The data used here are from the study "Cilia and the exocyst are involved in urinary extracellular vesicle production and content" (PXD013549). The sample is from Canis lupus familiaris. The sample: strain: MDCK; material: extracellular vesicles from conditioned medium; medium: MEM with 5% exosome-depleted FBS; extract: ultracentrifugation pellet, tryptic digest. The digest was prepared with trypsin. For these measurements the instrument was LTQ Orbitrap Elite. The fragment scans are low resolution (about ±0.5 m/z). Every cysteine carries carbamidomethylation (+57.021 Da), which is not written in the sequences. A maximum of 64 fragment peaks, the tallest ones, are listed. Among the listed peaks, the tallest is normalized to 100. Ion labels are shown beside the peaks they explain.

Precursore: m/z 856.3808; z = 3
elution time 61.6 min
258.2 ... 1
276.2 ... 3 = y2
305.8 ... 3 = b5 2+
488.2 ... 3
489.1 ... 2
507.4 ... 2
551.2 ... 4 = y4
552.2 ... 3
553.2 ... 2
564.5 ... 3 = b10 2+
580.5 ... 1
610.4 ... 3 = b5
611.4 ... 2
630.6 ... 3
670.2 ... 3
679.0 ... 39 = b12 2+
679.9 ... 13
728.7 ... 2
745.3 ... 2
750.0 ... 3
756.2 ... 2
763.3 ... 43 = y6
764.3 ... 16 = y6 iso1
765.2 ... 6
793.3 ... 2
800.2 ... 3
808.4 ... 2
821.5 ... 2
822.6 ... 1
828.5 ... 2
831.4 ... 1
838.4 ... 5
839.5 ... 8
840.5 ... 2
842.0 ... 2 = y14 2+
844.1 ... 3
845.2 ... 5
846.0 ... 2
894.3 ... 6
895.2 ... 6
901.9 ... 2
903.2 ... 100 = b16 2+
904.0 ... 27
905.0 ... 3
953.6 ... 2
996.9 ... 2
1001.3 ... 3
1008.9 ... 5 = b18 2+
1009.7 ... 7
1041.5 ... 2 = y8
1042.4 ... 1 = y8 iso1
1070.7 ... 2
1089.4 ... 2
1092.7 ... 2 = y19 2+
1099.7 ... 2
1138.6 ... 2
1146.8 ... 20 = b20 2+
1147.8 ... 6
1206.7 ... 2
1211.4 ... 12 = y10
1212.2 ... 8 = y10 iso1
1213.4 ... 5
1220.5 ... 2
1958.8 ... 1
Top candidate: RARPEGAFQNNDGLYDPDCDEK
P(correct): 0.99
Mods: only the fixed ones; Chemical formula: C106H159N33O40S; Monoisotopic mass: 2566.1143 Da; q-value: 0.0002